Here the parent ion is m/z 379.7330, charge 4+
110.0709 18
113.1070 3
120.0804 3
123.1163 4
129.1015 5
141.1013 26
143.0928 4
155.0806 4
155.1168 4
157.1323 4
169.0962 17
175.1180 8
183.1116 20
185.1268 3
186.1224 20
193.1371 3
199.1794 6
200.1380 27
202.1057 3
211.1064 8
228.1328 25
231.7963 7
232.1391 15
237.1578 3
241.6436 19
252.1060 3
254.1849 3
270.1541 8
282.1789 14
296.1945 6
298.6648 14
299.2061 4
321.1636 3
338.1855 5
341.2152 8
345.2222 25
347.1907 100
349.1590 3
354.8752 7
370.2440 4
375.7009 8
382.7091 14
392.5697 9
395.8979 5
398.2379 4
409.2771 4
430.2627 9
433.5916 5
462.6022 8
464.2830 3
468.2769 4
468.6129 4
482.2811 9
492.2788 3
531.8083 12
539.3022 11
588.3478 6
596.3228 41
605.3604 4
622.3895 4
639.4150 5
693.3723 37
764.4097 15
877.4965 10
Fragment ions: Imm-H (110.0709), int(AP-CO) (141.1013), int(PG) (155.0806), int(LA-CO) (157.1323), int(AP) (169.0962), y1+ (175.1180), int(LA) (185.1268), a2+ (200.1380), b2-NH3+ (211.1064), b2+ (228.1328), y7+++ (231.7963), y2+ (232.1391), y4++ (241.6436), int(GGH) (252.1060), y5++ (270.1541), int(LAP) (282.1789), y6++ (298.6648), int(LK[+57.0215]) (299.2061), b3+ (341.2152), y3+ (345.2222), y7++ (347.1907), int(PGGH) (349.1590), y10+++ (354.8752), int(K[+57.0215]LA) (370.2440), y8++ (382.7091), y11+++ (392.5697), y12+++ (430.2627), y13+++ (468.2769), y13+++ isotope (468.6129), y4+ (482.2811), y10++ (531.8083), y5+ (539.3022), y11++ (588.3478), y6+ (596.3228), b5-NH3+ (622.3895), b5+ (639.4150), y7+ (693.3723), y8+ (764.4097), y9+ (877.4965)
Interpretation: LNLLK[+57.0215]LAPGGHLGR
Estimated probability: 90%
Lower-ranked matches: none in contention
Matched intensity: 80%
Cleavages seen: 13 of 13
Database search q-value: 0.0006
Organism: Dictyostelium discoideum
Neutral mass: 1514.903 Da
Order not fixed by the main ion series: none

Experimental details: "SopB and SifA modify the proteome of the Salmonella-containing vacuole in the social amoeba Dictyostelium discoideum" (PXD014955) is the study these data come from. The study's record names Dictyostelium discoideum and Salmonella enterica subsp. enterica serovar Typhimurium str. 14028S. Experimental condition: fraction: gel slice 6. The peptides come from proteins digested with trypsin. Mass spectrometer Q Exactive, fragmentation HCD.